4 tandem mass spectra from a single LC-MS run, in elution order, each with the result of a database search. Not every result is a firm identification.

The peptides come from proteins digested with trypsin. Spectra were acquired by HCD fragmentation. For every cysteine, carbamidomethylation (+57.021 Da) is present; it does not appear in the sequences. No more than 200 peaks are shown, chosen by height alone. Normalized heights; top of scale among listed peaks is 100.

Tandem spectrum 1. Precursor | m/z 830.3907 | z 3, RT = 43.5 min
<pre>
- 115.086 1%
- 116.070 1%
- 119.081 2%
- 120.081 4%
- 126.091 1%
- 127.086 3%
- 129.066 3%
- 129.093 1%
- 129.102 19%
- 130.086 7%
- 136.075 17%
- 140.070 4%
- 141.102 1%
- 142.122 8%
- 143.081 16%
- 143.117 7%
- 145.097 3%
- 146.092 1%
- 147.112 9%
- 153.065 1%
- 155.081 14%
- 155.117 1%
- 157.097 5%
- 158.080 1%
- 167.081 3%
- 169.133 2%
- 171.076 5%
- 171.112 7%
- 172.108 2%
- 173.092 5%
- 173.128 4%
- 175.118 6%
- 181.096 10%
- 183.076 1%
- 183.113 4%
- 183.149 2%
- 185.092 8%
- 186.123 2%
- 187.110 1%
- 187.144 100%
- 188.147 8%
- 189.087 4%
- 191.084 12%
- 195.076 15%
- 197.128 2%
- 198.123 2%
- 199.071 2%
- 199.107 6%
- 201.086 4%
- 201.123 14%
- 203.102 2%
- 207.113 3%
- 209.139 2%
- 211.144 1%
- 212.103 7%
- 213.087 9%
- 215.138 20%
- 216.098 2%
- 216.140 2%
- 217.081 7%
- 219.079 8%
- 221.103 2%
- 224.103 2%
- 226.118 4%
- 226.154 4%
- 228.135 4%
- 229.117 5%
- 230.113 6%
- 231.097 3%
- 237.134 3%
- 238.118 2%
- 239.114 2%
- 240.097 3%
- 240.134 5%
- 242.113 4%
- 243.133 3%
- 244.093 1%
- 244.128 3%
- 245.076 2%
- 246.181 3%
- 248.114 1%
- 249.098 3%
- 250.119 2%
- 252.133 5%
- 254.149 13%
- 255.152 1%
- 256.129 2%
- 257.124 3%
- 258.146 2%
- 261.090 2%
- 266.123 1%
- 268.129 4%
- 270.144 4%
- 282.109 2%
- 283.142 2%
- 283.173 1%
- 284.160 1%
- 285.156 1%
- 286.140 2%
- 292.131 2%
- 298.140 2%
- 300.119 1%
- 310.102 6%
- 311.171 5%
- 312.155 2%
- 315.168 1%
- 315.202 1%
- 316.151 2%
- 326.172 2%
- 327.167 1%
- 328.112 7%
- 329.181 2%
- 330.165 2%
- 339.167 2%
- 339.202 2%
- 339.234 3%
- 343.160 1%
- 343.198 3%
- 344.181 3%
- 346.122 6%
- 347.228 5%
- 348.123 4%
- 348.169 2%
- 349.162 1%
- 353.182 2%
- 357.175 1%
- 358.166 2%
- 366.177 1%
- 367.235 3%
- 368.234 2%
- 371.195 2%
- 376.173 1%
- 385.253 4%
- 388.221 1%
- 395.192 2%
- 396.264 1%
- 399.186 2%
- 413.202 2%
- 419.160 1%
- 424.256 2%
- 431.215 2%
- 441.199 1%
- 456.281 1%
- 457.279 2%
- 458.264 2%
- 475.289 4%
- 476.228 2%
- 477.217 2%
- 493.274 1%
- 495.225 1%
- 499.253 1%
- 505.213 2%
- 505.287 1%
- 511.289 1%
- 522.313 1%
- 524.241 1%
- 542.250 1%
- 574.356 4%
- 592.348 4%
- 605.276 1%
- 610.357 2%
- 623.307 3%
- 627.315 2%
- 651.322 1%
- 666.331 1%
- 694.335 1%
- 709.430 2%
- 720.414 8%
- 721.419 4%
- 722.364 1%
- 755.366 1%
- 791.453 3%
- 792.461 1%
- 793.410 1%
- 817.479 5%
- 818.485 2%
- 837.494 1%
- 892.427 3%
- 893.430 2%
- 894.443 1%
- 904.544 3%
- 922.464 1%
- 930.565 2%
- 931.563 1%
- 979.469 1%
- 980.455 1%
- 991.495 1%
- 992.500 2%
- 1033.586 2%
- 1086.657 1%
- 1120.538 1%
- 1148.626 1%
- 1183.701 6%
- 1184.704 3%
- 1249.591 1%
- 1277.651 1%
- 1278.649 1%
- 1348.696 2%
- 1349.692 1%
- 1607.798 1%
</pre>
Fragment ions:
  175.118 y1 +R
  385.253 y3 +PI
  522.313 y4 +H
  720.414 y6 +PT
  791.453 y7 +A
  904.544 y8 +L
  1033.586 y9 +E
  1148.626 y10 +D
  1277.651 y11 +E
  1348.696 y12 +A
  1607.798 y15 +STA
  219.079 b2 +SM
  348.123 b3 +E
  419.160 b4 +A
  505.287 y4-NH3
  666.331 y12-NH3²⁺
  191.084 a2
  136.075 imm. Y
  721.419 y6 13C
  792.461 y7 13C
  1278.649 y11 13C
  1349.692 y12 13C
Proposed peptide: SMEAYQTASTAAEDELAPTHPIR (confidence 90%)

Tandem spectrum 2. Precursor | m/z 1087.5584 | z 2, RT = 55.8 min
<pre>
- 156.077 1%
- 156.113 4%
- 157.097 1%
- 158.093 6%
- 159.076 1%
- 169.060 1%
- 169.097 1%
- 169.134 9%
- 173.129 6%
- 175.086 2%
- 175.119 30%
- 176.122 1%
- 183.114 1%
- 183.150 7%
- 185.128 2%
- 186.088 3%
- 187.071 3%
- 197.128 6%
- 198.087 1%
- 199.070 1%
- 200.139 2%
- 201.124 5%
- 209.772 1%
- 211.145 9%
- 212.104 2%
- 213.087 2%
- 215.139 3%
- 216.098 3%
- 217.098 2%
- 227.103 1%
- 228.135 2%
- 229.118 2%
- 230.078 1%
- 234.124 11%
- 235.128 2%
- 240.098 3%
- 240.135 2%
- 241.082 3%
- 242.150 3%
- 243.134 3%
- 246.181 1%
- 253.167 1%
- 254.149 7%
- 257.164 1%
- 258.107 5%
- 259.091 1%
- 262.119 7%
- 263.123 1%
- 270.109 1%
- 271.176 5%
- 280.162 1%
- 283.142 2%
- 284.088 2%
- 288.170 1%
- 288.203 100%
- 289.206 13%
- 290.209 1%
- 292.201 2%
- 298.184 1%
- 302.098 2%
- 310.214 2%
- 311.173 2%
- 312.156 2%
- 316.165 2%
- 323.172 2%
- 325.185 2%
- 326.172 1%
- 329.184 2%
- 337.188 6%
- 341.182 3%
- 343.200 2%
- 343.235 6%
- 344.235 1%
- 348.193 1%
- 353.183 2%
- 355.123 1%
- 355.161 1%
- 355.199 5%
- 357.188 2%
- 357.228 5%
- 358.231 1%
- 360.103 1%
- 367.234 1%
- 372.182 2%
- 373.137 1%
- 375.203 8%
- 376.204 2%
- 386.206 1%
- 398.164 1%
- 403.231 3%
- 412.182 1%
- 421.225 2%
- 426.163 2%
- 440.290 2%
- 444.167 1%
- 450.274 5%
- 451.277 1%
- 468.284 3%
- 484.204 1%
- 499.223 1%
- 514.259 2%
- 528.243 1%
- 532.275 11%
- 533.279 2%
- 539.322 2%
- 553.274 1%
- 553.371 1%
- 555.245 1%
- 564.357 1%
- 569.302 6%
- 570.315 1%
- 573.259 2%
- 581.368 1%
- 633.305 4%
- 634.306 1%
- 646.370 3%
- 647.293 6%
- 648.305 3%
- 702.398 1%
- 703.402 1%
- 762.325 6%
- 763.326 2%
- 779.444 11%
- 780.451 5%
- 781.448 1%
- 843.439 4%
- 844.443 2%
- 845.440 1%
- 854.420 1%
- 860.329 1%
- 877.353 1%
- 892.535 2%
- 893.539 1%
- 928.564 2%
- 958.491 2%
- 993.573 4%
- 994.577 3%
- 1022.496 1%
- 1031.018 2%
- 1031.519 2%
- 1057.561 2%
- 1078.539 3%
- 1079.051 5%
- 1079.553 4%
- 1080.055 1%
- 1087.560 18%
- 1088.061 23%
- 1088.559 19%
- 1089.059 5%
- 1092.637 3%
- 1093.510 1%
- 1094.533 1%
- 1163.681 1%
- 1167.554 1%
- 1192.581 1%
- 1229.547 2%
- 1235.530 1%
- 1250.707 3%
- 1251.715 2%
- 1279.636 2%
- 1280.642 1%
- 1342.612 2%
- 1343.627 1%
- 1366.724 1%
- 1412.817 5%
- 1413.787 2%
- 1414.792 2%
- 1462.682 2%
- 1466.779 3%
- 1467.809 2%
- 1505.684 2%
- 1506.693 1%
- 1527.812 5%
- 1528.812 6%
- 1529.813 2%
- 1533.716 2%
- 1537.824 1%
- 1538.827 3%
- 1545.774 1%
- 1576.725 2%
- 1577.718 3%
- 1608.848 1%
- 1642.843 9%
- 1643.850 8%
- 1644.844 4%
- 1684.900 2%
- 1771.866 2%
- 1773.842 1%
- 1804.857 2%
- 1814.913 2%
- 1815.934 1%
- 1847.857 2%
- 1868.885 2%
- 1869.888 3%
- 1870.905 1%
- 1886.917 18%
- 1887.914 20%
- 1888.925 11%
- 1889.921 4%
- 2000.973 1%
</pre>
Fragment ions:
  175.119 y1 +R
  288.203 y2 +L
  403.231 y3 +D
  532.275 y4 +E
  647.293 y5 +D
  762.325 y6 +D
  877.353 y7 +D
  1031.018 y18²⁺
  211.145 b2 +LP
  310.214 b3 +V
  367.234 b4 +G
  468.284 b5 +T
  581.368 b6 +I
  928.564 b9 +AYL
  1412.817 b13
  1527.812 b14 +D
  1642.843 b15 +D
  1771.866 b16 +E
  1886.917 b17 +D
  158.093 y1-NH3
  271.176 y2-NH3
  386.206 y3-NH3
  514.259 y4-H2O
  860.329 y7-NH3
  1229.547 y10-NH3
  1342.612 y11-NH3
  1505.684 y12-NH3
  1576.725 y13-NH3
  1847.857 y16-NH3
  1022.496 y18-NH3²⁺
  292.201 b3-H2O
  450.274 b5-H2O
  1868.885 b17-H2O
  1869.888 b17-NH3
  183.150 a2
  440.290 a5
  553.371 a6
  1078.539 precursor-H2O²⁺
  1087.560 precursor²⁺
  157.097 VG internal
  159.076 GT internal
  169.134 PV-CO internal
  185.128 IA internal
  197.128 PV internal
  201.124 DL-CO internal
  215.139 TI internal
  229.118 DL internal
  254.149 PVG internal
  343.200 GTIA internal
  348.193 IAY internal
  355.199 PVGT internal
  360.103 DDE internal
  539.322 PVGTIA internal
  176.122 y1 13C
  289.206 y2 13C
  290.209 y2 13C2
  451.277 b5-H2O 13C
  533.279 y4 13C
  763.326 y6 13C
  1031.519 y18²⁺ 13C
  1088.061 precursor²⁺ 13C
  1088.559 precursor²⁺ 13C2
  1089.059 precursor²⁺ 13C3
  1506.693 y12-NH3 13C
  1528.812 b14 13C
  1529.813 b14 13C2
  1577.718 y13-NH3 13C
  1643.850 b15 13C
  1644.844 b15 13C2
  1870.905 b17-NH3 13C
  1887.914 b17 13C
  1888.925 b17 13C2
  1889.921 b17 13C3
Proposed peptide: LPVGTIAYLVNRDDDEDLR (confidence 99%)

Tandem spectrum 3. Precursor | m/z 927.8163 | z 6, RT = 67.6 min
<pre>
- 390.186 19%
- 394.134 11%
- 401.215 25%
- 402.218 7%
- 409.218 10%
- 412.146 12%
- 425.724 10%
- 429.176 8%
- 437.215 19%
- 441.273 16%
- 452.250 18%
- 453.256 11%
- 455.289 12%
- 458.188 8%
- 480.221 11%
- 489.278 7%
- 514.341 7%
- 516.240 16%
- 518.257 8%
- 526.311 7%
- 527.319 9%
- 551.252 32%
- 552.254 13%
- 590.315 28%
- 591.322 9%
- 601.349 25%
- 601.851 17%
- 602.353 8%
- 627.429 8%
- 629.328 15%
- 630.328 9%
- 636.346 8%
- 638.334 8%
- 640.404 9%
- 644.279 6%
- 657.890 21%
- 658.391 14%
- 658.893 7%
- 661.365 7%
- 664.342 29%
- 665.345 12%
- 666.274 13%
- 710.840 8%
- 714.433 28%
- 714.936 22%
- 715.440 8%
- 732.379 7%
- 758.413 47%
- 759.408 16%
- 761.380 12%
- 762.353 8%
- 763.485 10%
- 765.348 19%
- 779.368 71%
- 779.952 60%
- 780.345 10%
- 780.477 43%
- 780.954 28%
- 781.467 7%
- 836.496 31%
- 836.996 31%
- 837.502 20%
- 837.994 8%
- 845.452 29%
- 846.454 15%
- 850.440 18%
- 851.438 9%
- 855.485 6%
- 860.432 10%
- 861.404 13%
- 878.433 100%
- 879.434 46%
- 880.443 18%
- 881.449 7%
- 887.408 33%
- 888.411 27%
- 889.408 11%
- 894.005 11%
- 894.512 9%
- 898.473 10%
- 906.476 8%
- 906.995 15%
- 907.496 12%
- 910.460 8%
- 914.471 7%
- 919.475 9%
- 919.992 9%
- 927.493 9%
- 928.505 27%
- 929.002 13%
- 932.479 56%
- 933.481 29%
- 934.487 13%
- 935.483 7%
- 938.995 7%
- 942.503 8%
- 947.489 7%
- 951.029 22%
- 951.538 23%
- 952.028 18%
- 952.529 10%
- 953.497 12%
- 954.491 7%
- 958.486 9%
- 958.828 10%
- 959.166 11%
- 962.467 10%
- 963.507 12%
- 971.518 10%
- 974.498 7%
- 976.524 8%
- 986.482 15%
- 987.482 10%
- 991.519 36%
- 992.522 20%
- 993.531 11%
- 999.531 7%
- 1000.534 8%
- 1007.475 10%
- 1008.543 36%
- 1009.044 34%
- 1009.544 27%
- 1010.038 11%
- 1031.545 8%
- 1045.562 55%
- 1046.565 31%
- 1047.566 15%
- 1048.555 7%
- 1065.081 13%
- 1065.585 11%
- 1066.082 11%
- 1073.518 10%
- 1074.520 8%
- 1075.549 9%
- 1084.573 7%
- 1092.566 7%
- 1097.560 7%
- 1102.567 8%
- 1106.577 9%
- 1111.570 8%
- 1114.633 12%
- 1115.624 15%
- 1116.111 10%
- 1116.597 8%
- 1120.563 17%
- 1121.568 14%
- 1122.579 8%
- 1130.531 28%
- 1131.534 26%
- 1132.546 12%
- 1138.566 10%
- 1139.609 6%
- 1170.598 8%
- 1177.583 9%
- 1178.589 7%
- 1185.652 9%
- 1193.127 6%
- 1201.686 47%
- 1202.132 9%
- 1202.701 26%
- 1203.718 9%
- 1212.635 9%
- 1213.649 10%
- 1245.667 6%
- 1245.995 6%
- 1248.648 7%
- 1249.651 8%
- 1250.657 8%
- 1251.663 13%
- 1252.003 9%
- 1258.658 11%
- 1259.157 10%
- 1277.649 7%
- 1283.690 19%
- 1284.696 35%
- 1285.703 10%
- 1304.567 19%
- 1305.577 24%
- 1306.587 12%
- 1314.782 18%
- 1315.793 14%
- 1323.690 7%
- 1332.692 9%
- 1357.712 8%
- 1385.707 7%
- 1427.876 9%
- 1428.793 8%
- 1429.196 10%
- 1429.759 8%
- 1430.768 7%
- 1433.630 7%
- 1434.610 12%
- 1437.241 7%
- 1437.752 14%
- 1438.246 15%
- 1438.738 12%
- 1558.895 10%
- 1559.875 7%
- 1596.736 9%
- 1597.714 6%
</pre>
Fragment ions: no assignments
Proposed peptide: no peptide assigned

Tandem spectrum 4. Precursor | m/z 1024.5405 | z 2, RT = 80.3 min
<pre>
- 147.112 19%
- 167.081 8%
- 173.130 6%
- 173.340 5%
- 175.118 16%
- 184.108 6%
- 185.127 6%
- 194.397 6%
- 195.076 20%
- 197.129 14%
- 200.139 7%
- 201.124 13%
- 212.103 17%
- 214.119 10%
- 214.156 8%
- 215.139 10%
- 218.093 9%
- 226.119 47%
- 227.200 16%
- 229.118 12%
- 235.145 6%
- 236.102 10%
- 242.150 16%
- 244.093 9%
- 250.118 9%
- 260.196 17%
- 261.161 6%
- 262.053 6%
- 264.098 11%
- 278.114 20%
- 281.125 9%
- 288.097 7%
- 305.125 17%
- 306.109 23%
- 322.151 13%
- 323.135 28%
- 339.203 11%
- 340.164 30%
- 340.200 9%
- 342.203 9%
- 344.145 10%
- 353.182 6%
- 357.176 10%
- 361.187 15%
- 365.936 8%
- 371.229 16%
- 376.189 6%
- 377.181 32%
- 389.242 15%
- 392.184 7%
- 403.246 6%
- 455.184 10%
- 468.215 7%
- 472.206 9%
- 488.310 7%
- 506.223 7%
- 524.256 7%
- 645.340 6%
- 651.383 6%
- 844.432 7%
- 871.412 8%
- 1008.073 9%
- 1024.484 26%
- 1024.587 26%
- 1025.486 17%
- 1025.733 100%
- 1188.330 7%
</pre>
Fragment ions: no assignments
Proposed peptide: unassigned